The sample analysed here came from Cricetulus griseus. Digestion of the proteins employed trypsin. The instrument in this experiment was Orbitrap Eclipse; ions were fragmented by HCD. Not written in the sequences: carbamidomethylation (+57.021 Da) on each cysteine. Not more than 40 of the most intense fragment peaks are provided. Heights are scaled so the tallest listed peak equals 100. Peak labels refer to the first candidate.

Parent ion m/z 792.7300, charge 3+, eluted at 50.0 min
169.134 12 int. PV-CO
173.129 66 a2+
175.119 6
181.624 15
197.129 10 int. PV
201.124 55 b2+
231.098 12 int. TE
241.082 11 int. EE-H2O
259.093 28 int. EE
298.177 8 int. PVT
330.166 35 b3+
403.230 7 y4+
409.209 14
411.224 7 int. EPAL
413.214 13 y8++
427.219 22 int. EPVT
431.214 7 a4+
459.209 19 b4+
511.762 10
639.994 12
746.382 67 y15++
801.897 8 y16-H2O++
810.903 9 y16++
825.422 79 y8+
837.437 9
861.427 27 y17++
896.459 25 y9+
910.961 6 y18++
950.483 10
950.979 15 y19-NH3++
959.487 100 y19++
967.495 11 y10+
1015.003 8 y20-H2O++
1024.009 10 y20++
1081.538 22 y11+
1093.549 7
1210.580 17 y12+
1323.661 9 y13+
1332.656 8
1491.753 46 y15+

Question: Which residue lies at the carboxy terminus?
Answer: K = lysine.

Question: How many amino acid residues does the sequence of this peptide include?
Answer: Residue count: 23.

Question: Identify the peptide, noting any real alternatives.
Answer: SLEEPVTEPALENAAPSTHGAQK
Assignment confidence: 99%